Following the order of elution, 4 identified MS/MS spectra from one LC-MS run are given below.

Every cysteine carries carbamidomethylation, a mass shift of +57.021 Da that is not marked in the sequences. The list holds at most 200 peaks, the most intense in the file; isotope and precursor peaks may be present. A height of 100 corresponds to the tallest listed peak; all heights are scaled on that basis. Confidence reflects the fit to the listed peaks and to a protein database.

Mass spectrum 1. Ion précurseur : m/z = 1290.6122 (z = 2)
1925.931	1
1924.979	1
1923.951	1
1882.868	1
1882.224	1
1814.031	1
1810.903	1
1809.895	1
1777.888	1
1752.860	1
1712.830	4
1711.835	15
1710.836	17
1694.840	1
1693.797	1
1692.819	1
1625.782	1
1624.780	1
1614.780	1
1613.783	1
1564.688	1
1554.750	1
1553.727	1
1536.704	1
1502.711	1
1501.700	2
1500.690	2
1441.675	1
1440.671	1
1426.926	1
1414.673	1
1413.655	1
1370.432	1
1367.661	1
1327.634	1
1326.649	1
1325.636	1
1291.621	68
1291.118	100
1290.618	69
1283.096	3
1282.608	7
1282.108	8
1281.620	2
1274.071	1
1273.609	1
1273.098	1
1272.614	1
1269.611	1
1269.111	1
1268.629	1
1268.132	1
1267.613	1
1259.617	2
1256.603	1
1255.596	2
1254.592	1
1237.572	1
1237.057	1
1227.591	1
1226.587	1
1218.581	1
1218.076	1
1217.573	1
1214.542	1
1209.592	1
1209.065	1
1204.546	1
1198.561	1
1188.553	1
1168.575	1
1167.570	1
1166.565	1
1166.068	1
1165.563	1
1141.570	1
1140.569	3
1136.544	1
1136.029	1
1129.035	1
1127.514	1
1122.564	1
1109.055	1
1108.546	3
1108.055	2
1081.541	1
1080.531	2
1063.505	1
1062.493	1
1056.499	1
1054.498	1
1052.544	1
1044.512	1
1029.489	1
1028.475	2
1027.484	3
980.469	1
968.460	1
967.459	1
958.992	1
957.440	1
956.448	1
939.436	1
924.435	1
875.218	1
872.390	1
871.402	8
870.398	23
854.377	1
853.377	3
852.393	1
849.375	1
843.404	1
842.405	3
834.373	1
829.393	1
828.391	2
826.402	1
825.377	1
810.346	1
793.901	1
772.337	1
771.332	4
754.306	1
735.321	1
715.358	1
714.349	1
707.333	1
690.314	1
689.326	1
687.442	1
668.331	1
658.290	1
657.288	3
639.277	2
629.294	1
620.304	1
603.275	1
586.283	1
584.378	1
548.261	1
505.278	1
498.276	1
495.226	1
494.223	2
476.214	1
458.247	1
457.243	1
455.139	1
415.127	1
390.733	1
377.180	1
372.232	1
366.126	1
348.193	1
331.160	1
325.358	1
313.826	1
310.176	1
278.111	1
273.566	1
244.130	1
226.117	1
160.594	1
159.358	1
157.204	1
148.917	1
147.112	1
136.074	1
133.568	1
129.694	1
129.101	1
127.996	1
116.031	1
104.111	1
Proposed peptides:
- YSDKYNVPISSADIAQNQEFYK: 0.99
Fragment ions:
| m/z | ion |
|---|---|
| 129.101 | y1-H2O |
| 136.074 | imm(Y) |
| 147.112 | y1 |
| 244.130 | int DK |
| 278.111 | int YN |
| 310.176 | y2 |
| 331.160 | int SDK |
| 366.126 | b3 |
| 377.180 | int YNV |
| 457.243 | y3 |
| 458.247 | y3 13C |
| 476.214 | b4-H2O |
| 494.223 | b4 |
| 495.226 | b4 13C |
| 505.278 | int KYNV |
| 586.283 | y4 |
| 629.294 | a5 |
| 639.277 | b5-H2O |
| 657.288 | b5 |
| 658.290 | b5 13C |
| 707.333 | y12^2+ |
| 714.349 | y5 |
| 715.358 | y5 13C |
| 754.306 | b6-NH3 |
| 771.332 | b6 |
| 772.337 | b6 13C |
| 828.391 | y6 |
| 829.393 | y6 13C |
| 842.405 | a7 |
| 843.404 | a7 13C |
| 852.393 | b7-H2O |
| 853.377 | b7-NH3 |
| 854.377 | b7-NH3 13C |
| 870.398 | b7 |
| 871.402 | b7 13C |
| 939.436 | y7-NH3 |
| 956.448 | y7 |
| 967.459 | b8 |
| 968.460 | b8 13C |
| 1027.484 | y8 |
| 1052.544 | a9 |
| 1062.493 | b19^2+ |
| 1080.531 | b9 |
| 1081.541 | b9 13C |
| 1108.055 | y19^2+ |
| 1122.564 | y9-H2O |
| 1127.514 | b20-NH3^2+ |
| 1136.029 | b20^2+ |
| 1140.569 | y9 |
| 1141.570 | y9 13C |
| 1165.563 | y20^2+ |
| 1166.068 | y20^2+ 13C |
| 1166.565 | y20^2+ 13C2 |
| 1209.065 | y21^2+ |
| 1217.573 | b21^2+ |
| 1218.076 | b21^2+ 13C |
| 1218.581 | b21^2+ 13C2 |
| 1254.592 | b11 |
| 1255.596 | y10 |
| 1256.603 | y10 13C |
| 1281.620 | precursor-H2O^2+ |
| 1282.108 | precursor-NH3^2+ |
| 1282.608 | precursor-NH3^2+ 13C |
| 1290.618 | precursor^2+ |
| 1291.118 | precursor^2+ 13C |
| 1291.621 | precursor^2+ 13C2 |
| 1325.636 | b12 |
| 1326.649 | y11 |
| 1413.655 | y12 |
| 1440.671 | b13 |
| 1441.675 | b13 13C |
| 1500.690 | y13 |
| 1501.700 | y13 13C |
| 1502.711 | y13 13C2 |
| 1536.704 | b14-NH3 |
| 1553.727 | b14 |
| 1613.783 | y14 |
| 1614.780 | y14 13C |
| 1624.780 | b15 |
| 1625.782 | b15 13C |
| 1692.819 | y15-H2O |
| 1693.797 | y15-NH3 |
| 1710.836 | y15 |
| 1711.835 | y15 13C |
| 1712.830 | y15 13C2 |
| 1752.860 | b16 |
| 1809.895 | y16 |
| 1810.903 | y16 13C |
| 1923.951 | y17 |

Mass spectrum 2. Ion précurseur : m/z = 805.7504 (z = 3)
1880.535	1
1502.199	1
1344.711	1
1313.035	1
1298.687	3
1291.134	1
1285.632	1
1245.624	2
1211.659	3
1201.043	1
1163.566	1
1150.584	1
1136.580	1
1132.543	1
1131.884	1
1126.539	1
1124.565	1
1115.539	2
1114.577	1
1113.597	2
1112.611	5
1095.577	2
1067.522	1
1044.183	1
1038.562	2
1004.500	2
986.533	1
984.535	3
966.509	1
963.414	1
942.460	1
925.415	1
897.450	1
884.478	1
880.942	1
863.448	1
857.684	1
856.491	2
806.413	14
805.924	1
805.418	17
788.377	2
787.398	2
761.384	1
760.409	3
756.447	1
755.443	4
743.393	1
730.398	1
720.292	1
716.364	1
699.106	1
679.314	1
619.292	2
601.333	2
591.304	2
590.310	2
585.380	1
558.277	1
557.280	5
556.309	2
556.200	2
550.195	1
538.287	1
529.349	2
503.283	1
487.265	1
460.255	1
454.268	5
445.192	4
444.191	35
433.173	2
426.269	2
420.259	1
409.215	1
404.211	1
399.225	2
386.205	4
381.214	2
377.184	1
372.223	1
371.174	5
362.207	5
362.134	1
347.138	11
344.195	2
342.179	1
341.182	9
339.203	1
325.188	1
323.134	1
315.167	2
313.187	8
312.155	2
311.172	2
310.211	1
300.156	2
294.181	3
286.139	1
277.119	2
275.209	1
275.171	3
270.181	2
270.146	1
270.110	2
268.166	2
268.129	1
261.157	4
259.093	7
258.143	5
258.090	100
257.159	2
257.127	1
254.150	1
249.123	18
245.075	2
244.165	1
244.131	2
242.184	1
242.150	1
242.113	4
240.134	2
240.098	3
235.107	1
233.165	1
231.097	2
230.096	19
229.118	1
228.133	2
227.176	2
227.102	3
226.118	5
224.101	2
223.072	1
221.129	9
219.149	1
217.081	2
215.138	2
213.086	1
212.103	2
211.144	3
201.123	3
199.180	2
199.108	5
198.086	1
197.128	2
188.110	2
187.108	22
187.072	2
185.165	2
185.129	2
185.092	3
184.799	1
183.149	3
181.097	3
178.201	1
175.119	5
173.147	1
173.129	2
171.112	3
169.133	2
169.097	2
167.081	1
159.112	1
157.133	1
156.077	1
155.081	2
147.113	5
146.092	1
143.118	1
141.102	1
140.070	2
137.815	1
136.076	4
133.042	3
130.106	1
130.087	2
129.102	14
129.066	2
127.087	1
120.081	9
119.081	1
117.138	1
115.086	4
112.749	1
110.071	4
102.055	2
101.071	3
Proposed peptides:
- QQDNSGISLKVIQEDGLSVEQK: 0.90
Fragment ions:
| m/z | ion |
|---|---|
| 101.071 | a1 |
| 102.055 | imm(E) |
| 129.102 | y1-H2O |
| 130.087 | y1-NH3 |
| 130.106 | y1-H2O 13C |
| 147.113 | y1 |
| 240.098 | b2-NH3 |
| 257.127 | b2 |
| 257.159 | y2-H2O |
| 258.143 | y2-NH3 |
| 275.171 | y2 |
| 386.205 | y3-H2O |
| 404.211 | y3 |
| 503.283 | y4 |
| 556.200 | b5-NH3 |
| 590.310 | y5 |
| 743.393 | y7-NH3 |
| 760.409 | y7 |
| 884.478 | y16-H2O^2+ |
| 1004.500 | y9 |
| 1115.539 | y10-NH3 |
| 1126.539 | b21-NH3^2+ |
| 1132.543 | y10 |
| 1245.624 | y11 |
| 1344.711 | y12 |

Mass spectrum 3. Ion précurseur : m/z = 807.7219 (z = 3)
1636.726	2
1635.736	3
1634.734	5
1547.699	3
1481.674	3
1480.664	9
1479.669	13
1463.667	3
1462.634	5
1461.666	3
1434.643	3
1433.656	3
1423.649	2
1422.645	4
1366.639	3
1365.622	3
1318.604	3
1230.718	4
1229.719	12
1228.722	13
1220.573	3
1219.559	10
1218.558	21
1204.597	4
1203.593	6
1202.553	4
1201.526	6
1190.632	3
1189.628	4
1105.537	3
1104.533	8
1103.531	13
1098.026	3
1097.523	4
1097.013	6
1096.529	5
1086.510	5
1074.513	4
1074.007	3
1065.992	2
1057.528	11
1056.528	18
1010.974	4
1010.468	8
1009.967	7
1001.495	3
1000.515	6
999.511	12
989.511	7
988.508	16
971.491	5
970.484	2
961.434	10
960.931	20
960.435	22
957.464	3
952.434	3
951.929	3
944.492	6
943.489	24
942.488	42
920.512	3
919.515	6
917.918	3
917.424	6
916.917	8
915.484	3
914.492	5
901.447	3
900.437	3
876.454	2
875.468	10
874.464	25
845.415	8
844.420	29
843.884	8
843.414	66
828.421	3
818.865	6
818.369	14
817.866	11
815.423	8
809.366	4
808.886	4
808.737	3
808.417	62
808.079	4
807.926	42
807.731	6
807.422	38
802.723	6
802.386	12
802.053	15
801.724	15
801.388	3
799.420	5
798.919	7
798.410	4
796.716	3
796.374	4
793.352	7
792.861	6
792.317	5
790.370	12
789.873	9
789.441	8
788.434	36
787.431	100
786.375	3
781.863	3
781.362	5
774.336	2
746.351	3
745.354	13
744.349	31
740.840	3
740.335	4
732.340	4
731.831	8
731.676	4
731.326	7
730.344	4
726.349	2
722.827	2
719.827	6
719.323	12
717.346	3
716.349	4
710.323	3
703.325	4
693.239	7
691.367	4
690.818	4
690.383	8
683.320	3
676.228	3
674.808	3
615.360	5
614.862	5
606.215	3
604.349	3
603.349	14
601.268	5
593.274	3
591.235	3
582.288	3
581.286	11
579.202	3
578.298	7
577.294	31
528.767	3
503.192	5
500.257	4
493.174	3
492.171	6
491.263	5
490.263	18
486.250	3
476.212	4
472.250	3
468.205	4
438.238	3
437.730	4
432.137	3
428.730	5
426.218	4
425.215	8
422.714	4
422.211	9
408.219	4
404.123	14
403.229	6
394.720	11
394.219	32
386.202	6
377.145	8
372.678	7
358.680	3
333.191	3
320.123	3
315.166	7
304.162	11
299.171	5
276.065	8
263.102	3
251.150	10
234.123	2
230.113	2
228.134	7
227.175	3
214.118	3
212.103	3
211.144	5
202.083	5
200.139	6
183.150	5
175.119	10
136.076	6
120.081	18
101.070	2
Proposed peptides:
- LHGCLYVVGGFDDNSPLSSVER: 0.99
Fragment ions:
| m/z | ion |
|---|---|
| 120.081 | imm(F) |
| 136.076 | imm(Y) |
| 175.119 | y1 |
| 183.150 | int PL-CO |
| 202.083 | int NS |
| 211.144 | int PL |
| 214.118 | int VGG |
| 251.150 | b2 |
| 263.102 | int FD |
| 304.162 | y2 |
| 320.123 | int GFD |
| 372.678 | b6^2+ |
| 377.145 | int GGFD |
| 386.202 | y3-NH3 |
| 394.219 | y7^2+ |
| 394.720 | y7^2+ 13C |
| 403.229 | y3 |
| 422.211 | b7^2+ |
| 422.714 | b7^2+ 13C |
| 428.730 | y8-H2O^2+ |
| 432.137 | int DDNS |
| 437.730 | y8^2+ |
| 468.205 | b4 |
| 472.250 | y4-H2O |
| 490.263 | y4 |
| 491.263 | y4 13C |
| 492.171 | int FDDN |
| 493.174 | int FDDN 13C |
| 500.257 | b9^2+ |
| 528.767 | b10^2+ |
| 577.294 | y5 |
| 578.298 | y5 13C |
| 581.286 | b5 |
| 582.288 | b5 13C |
| 601.268 | y11-NH3^2+ |
| 674.808 | y12-NH3^2+ |
| 683.320 | y12^2+ |
| 690.383 | y6 |
| 716.349 | a6 |
| 717.346 | a6 13C |
| 731.326 | y14-H2O^2+ |
| 731.831 | y14-NH3^2+ |
| 732.340 | y14-NH3^2+ 13C |
| 740.335 | y14^2+ |
| 740.840 | y14^2+ 13C |
| 744.349 | b6 |
| 745.354 | b6 13C |
| 781.362 | y15-NH3^2+ |
| 781.863 | y15-NH3^2+ 13C |
| 787.431 | y7 |
| 788.434 | y7 13C |
| 789.441 | y7 13C2 |
| 789.873 | y15^2+ |
| 790.370 | y15^2+ 13C |
| 801.724 | precursor-H2O^3+ |
| 802.053 | precursor-H2O^3+ 13C |
| 802.386 | precursor-H2O^3+ 13C2 |
| 802.723 | precursor-H2O^3+ 13C3 |
| 815.423 | a7 |
| 817.866 | b15^2+ |
| 818.369 | b15^2+ 13C |
| 818.865 | b15^2+ 13C2 |
| 843.414 | b7 |
| 844.420 | b7 13C |
| 874.464 | y8 |
| 875.468 | y8 13C |
| 914.492 | a8 |
| 942.488 | b8 |
| 943.489 | b8 13C |
| 944.492 | b8 13C2 |
| 988.508 | y9 |
| 989.511 | y9 13C |
| 999.511 | b9 |
| 1000.515 | b9 13C |
| 1009.967 | b19^2+ |
| 1010.468 | b19^2+ 13C |
| 1010.974 | b19^2+ 13C2 |
| 1056.528 | b10 |
| 1057.528 | b10 13C |
| 1086.510 | y10-NH3 |
| 1103.531 | y10 |
| 1104.533 | y10 13C |
| 1105.537 | y10 13C2 |
| 1201.526 | y11-NH3 |
| 1203.593 | b11 |
| 1204.597 | b11 13C |
| 1218.558 | y11 |
| 1219.559 | y11 13C |
| 1365.622 | y12 |
| 1422.645 | y13 |
| 1423.649 | y13 13C |
| 1433.656 | b13 |
| 1461.666 | y14-H2O |
| 1462.634 | y14-NH3 |
| 1479.669 | y14 |
| 1480.664 | y14 13C |
| 1481.674 | y14 13C2 |
| 1547.699 | b14 |
| 1634.734 | b15 |
| 1635.736 | b15 13C |
| 1636.726 | b15 13C2 |

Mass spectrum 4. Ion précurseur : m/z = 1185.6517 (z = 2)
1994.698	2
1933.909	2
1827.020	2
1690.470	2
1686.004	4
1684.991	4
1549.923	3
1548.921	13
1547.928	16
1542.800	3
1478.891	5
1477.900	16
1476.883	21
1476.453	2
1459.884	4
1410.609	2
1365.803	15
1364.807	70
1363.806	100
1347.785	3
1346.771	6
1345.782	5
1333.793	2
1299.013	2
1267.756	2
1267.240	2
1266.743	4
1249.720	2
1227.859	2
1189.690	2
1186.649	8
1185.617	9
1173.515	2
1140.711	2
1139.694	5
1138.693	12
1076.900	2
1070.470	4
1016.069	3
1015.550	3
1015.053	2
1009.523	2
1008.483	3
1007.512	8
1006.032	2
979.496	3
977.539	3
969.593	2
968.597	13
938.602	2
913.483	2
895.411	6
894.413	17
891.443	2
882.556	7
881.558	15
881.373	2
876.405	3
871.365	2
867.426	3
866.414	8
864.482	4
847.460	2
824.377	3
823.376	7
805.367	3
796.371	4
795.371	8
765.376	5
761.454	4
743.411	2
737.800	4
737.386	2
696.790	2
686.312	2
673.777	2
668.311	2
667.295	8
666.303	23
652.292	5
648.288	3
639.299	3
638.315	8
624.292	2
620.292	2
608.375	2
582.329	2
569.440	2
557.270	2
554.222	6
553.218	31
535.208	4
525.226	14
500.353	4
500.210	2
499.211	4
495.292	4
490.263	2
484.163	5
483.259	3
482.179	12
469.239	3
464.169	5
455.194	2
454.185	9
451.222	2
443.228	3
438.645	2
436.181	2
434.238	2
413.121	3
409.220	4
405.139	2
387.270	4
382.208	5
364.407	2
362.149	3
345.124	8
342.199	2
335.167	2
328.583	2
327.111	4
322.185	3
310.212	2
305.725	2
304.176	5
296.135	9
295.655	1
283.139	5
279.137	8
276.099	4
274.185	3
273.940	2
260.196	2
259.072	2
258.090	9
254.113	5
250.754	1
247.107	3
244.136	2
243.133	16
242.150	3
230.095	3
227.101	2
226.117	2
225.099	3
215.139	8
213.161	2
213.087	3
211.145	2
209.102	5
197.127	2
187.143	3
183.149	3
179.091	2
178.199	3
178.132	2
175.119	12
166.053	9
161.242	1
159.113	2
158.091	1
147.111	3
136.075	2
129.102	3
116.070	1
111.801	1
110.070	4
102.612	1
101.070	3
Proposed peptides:
- LEVPCSHALPQGLSPGQVIIVR: 0.99
Fragment ions:
| m/z | ion |
|---|---|
| 101.070 | imm(Q) |
| 110.070 | imm(H) |
| 158.091 | y1-NH3 |
| 175.119 | y1 |
| 183.149 | int LP-CO |
| 197.127 | int VP |
| 209.102 | int HA |
| 211.145 | int LP |
| 213.161 | int VI |
| 215.139 | a2 |
| 225.099 | int SH |
| 226.117 | int PQ |
| 230.095 | int PC-CO |
| 243.133 | b2 |
| 244.136 | b2 13C |
| 258.090 | int PC |
| 274.185 | y2 |
| 283.139 | int PQG |
| 296.135 | int SHA |
| 322.185 | int HAL |
| 327.111 | int PCS-H2O |
| 342.199 | b3 |
| 345.124 | int PCS |
| 382.208 | int PGQV |
| 387.270 | y3 |
| 409.220 | int SHAL |
| 482.179 | int PCSH |
| 483.259 | int PQGLS |
| 495.292 | int PGQVI |
| 500.353 | y4 |
| 553.218 | int PCSHA |
| 554.222 | int PCSHA 13C |
| 608.375 | int PGQVII |
| 666.303 | int PCSHAL |
| 668.311 | b6-H2O |
| 686.312 | b6 |
| 805.367 | b7-H2O |
| 823.376 | b7 |
| 824.377 | b7 13C |
| 866.414 | a8 |
| 876.405 | b8-H2O |
| 881.558 | y8 |
| 882.556 | y8 13C |
| 894.413 | b8 |
| 895.411 | b8 13C |
| 968.597 | y9 |
| 969.593 | y9 13C |
| 979.496 | a9 |
| 1006.032 | y19-H2O^2+ |
| 1007.512 | b9 |
| 1015.053 | y19^2+ |
| 1015.550 | y19^2+ 13C |
| 1138.693 | y11 |
| 1139.694 | y11 13C |
| 1249.720 | y12-NH3 |
| 1266.743 | y12 |
| 1267.756 | y12 13C |
| 1345.782 | y13-H2O |
| 1346.771 | y13-NH3 |
| 1347.785 | y13-NH3 13C |
| 1363.806 | y13 |
| 1364.807 | y13 13C |
| 1365.803 | y13 13C2 |
| 1459.884 | y14-NH3 |
| 1476.883 | y14 |
| 1547.928 | y15 |
| 1548.921 | y15 13C |
| 1549.923 | y15 13C2 |
| 1684.991 | y16 |
| 1686.004 | y16 13C |

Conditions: Conditions of this sample: run type: standard. Fragmented by HCD. Material: synthetic peptides.